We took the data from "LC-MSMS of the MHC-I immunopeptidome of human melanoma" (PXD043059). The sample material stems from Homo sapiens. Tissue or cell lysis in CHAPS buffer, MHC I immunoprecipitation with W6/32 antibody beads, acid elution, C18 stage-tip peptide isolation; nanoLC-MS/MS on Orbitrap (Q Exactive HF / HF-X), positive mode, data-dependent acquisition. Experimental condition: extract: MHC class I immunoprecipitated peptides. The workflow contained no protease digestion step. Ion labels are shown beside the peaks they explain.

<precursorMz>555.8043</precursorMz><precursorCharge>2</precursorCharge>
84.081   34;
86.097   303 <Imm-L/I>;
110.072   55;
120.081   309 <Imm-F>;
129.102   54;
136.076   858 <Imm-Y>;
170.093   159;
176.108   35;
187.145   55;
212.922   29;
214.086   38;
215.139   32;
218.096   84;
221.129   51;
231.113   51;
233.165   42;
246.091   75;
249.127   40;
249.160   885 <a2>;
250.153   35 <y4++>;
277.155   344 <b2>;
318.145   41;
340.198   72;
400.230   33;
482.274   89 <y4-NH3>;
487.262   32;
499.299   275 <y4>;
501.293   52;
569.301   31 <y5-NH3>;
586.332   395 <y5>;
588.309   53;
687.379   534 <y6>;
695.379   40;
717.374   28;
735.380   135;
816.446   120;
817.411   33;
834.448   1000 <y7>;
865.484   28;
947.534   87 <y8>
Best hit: YLFTSPQRV 0.99
PTMs: none; Calculated mass: 1109.5869 Da; Explained intensity: 77%; Bonds covered: 5 of 8; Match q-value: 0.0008; Source protein: Protein unc-50 homolog (UNC50, Q53HI1); Position in protein: 55-63; Taxon: Homo sapiens; Order taken from the database: P6-V9